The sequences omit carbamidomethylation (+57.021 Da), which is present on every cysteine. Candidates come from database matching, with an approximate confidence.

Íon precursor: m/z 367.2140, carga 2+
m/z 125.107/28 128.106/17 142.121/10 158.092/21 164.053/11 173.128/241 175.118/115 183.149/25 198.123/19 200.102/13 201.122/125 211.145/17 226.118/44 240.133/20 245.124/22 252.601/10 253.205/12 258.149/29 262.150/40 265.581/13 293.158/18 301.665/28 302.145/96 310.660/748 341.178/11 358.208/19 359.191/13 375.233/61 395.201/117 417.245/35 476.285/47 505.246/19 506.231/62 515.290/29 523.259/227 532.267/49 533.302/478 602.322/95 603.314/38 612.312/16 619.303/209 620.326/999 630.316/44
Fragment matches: 175.118 = y1 +R, 262.150 = y2 +S, 375.233 = y3 +L, 476.285 = y4 +T, 533.302 = y5 +G, 201.122 = b2 +LS, 359.191 = b4 +GT, 158.092 = y1-NH3, 245.124 = y2-NH3, 515.290 = y5-H2O, 602.322 = y6-H2O, 301.665 = y6-H2O²⁺, 240.133 = b3-H2O, 341.178 = b4-H2O, 173.128 = a2, 358.208 = parent-H2O²⁺
Match: LSGTLSR (confident, 98%)
Formula: C30H56N10O11 | Precursor error: +0.6 ppm | Matched intensity: 32% | Observed mass: 732.413 Da | Order not fixed by the main ion series: L1-S2

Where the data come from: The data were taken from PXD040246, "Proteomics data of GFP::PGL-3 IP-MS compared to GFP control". In terms of species, the sample is from Caenorhabditis elegans. Conditions of this sample: material: embryos; treatment: heat stress (26 °C); extract: GFP-Trap immunoprecipitation. The digesting enzyme was trypsin. Instrument and fragmentation method: Orbitrap Exploris 480, HCD.